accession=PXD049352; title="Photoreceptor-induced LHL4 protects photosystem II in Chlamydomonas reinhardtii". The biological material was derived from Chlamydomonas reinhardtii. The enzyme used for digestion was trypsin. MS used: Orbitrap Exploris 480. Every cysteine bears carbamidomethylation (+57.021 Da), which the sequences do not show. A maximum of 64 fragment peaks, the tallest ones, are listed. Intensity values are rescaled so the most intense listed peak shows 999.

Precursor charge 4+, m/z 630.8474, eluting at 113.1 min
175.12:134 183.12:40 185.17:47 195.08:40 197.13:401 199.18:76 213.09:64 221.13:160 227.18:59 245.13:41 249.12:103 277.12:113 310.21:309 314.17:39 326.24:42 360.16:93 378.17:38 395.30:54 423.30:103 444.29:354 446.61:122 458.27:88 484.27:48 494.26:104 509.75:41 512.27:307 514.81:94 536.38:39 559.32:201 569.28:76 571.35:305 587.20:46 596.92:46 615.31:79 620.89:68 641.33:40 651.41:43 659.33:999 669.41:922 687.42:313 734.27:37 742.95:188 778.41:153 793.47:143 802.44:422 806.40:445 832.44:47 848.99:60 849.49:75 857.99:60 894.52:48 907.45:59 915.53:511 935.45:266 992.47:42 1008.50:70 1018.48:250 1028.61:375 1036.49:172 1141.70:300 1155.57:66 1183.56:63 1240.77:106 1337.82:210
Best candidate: [Delta:H(2)C(2)]-RMPTFFETFPVLLLDKDGIVR
Match probability: 70%
Runners-up: none close
Neutral mass: 2519.360 Da
Annotated peaks:
175.12 134 y1
183.12 40 b1
185.17 47 unknown
195.08 40 unknown
197.13 401 int PV
199.18 76 int LL-CO
213.09 64 unknown
221.13 160 int TF-CO
227.18 59 int LL
245.13 41 int FP
249.12 103 int TF
277.12 113 int FE
310.21 309 int PVL
314.17 39 b2
326.24 42 int VLL
360.16 93 int FET-H2O
378.17 38 int FET
395.30 54 unknown
423.30 103 int PVLL
444.29 354 y4
446.61 122 y12^3
458.27 88 y8^2
484.27 48 a4
494.26 104 b4-H2O
509.75 41 b8-H2O^2
512.27 307 b4
514.81 94 y9^2
536.38 39 int PVLLL
559.32 201 y5
569.28 76 unknown
571.35 305 y10^2
587.20 46 unknown
596.92 46 unknown
615.31 79 unknown
620.89 68 y11^2
641.33 40 b5-H2O
651.41 43 int PVLLLD
659.33 999 b5
669.41 922 y12^2
687.42 313 y6
734.27 37 unknown
742.95 188 y13^2
778.41 153 a6
793.47 143 y14^2
802.44 422 y7
806.40 445 b6
832.44 47 unknown
848.99 60 y15-H2O^2
849.49 75 y15-H2O^2 isotope
857.99 60 y15^2
894.52 48 unknown
907.45 59 a7
915.53 511 y8
935.45 266 b7
992.47 42 unknown
1008.50 70 a8
1018.48 250 b8-H2O
1028.61 375 y9
1036.49 172 b8
1141.70 300 y10
1155.57 66 a9
1183.56 63 b9
1240.77 106 y11
1337.82 210 y12